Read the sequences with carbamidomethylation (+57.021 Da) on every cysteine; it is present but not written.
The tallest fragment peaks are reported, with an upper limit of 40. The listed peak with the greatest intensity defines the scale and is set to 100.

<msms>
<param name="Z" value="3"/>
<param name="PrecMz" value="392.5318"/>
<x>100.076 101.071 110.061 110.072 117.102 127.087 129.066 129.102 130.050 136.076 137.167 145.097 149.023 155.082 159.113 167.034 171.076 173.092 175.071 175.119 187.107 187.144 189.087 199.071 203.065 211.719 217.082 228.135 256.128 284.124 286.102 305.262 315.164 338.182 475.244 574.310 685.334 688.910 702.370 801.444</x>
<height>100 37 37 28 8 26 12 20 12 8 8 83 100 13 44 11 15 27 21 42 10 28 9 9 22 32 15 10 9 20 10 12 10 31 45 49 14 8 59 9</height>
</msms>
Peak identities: 101.07 = immonium Q | 110.07 = immonium H | 136.08 = immonium Y | 145.10 = a_2 | 155.08 = b_2-H2O | 173.09 = b_2 | 175.12 = y_1 | 338.18 = y_2 | 475.24 = y_3 | 574.31 = y_4 | 685.33 = y_5-NH3 | 702.37 = y_5 | 801.44 = y_6
Matches:
1. ATDSVQVHYR (prob. 99%)
Mods: none | Theoretical neutral mass: 1174.5731 Da | Precursor mass error: +0.4 ppm | Protein match: Peptidyl-prolyl cis-trans isomerase (H16_B2178, Q0JZ64) | Position in protein: 56-65 | Organism: Cupriavidus necator | Neutral mass: 1174.574 Da

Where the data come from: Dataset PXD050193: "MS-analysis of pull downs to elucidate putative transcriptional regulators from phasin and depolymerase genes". Sample species: Cupriavidus necator H16. Biotinylated promoter DNA on streptavidin magnetic beads pulled down proteins from French-press lysates. Eluates were separated by SDS-PAGE, then in-gel reduced, alkylated and trypsin-digested, and desalted on C18 StageTips. Analysis used a 50 cm C18 nanoLC column on a Q Exactive HF, DDA top10 HCD. The sample: strain: Re2058/pCB113 (derived from H16); material: promoter pull-down eluate from crude protein extract; medium: mineral salts medium with canola oil and urea; treatment: promoter DNA pull-down. Protease: trypsin. MS/MS acquired on Q Exactive HF. Note that fragments of known charge are reported as if singly charged.